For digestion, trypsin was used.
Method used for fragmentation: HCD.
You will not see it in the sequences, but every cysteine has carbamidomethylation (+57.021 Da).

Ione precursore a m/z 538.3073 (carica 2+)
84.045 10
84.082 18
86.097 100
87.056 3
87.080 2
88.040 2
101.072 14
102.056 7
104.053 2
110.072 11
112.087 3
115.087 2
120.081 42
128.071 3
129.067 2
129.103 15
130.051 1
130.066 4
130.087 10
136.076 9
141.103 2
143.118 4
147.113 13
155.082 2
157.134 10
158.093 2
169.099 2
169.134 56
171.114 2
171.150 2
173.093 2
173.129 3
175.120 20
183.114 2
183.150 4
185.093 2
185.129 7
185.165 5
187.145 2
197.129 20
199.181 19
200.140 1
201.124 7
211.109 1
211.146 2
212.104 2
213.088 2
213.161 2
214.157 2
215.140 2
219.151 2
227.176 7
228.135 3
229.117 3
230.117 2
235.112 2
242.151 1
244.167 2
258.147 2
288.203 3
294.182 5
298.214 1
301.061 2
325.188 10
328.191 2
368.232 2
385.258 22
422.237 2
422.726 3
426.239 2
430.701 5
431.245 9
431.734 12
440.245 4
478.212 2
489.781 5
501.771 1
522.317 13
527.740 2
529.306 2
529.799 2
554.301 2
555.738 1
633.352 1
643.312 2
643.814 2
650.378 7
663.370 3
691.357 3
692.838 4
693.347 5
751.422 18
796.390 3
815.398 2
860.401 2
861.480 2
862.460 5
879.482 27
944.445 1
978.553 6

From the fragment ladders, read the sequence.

With a charge of 2+, the precursor at m/z 538.3073 amounts to 1074.600 Da as a neutral molecule.

The y series is read from the C-terminus and starts from water plus a proton (19.018):
y1 175.120: +156.102 = R
y2 288.203: +113.083 = L/I
y3 385.258: +97.055 = P
y4 522.317: +137.059 = H
y5 650.378: +128.061 = Q
y6 751.422: +101.044 = T
y7 879.482: +128.060 = Q
y8 978.553: +99.071 = V
Intact peptide (MH+) less the final y ion: 97.05 = P

b series, N-terminal residue first, counted from a proton (1.007):
b2 197.129: +196.122 = a gap that may be P + V (this step gives no order)
b3 325.188: +128.059 = Q
b4 426.239: +101.051 = T
b5 554.301: +128.062 = Q
b6 691.357: +137.056 = H
Final b -> MH+ less water: 366.24 = a gap (residues unknown)

The assignment is PVQTQHPIR, and calculation gives its mass as 1074.593 Da. The mass differences alone cannot distinguish L from I.

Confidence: 0.90
Ions assigned: 86.097 -> imm. L/I, 169.134 -> a2, 879.482 -> y7, 385.258 -> y3, 197.129 -> b2, 175.120 -> y1, 751.422 -> y6, 101.072 -> imm. Q, 522.317 -> y4, 431.734 -> y7-17(2+), 110.072 -> imm. H, 325.188 -> b3, 84.045 -> imm. Q-17, 431.245 -> y7-18(2+), 650.378 -> y5, 978.553 -> y8, 489.781 -> y8(2+), 862.460 -> y7-17, 183.150 -> internal-PI-28, 440.245 -> y7(2+), 288.203 -> y2, 228.135 -> internal-VQ, 112.087 -> imm. R-17, 691.357 -> b6, 861.480 -> y7-18, 529.799 -> p-17(2+), 212.104 -> internal-QT-18, 211.146 -> internal-PI, 529.306 -> p-18(2+), 158.093 -> y1-17, 368.232 -> y3-17, 426.239 -> b4, 230.117 -> internal-QT, 554.301 -> b5, 200.140 -> internal-VQ-28, 633.352 -> y5-17